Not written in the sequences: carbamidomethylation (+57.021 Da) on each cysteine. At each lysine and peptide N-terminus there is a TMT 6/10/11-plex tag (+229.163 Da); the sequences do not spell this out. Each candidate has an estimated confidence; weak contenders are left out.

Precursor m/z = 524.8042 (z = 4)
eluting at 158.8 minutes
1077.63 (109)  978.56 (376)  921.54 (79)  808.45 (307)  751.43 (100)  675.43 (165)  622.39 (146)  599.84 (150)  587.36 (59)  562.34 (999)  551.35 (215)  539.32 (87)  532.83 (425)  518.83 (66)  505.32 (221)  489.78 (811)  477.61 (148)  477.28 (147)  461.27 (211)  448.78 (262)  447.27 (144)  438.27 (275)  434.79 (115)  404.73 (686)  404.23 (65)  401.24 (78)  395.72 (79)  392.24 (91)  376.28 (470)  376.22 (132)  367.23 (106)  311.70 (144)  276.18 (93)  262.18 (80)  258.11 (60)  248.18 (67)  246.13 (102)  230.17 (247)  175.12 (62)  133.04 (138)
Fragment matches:
376.28 → y(1) +K
505.32 → y(2) +E
562.34 → y(3) +G
675.43 → y(4) +I
367.23 → b(1) +H
438.27 → b(2) +A
551.35 → b(3) +L
276.18 → b(3)²⁺
622.39 → b(4) +A
311.70 → b(4)²⁺
751.43 → b(5) +E
376.22 → b(5)²⁺
808.45 → b(6) +G
404.73 → b(6)²⁺
921.54 → b(7) +L
461.27 → b(7)²⁺
978.56 → b(8) +G
489.78 → b(8)²⁺
1077.63 → b(9) +V
539.32 → b(9)²⁺
395.72 → b(6)-H2O²⁺
258.11 → int. AEG
133.04 → immonium C(cam)
230.17 → intact tag
Best hit: HALAEGLGVIACIGEK - 99%
Mods: only the fixed ones | Chemical formula: C87[13C]8H160N22[15N]2O26S | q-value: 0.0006

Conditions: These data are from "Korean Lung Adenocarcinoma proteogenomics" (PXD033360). Derived from Homo sapiens. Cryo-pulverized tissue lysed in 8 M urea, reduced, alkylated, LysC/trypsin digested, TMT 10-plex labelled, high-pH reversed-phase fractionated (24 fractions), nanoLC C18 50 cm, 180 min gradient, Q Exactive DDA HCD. The protein sample was treated with trypsin for digestion. Instrument: Q Exactive, HCD.